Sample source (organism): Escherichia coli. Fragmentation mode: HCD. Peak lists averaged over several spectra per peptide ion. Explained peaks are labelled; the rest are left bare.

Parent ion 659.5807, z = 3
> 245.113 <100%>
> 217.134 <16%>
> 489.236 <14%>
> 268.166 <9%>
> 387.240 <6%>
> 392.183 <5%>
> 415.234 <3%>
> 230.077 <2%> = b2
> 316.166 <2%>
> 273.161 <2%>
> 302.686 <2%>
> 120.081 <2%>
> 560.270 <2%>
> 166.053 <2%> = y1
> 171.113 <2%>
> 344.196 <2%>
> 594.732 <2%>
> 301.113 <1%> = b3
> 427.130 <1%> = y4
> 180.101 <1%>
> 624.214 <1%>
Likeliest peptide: NDAADLGAAGGM[+15.9949]GGMGGMGGM[+15.9949]M[+15.9949] (unlikely) / NDAADLGAAGGMGGMGGM[+15.9949]GGM[+15.9949]M[+15.9949] (unlikely) / NDAADLGAAGGMGGM[+15.9949]GGMGGM[+15.9949]M[+15.9949] (unlikely)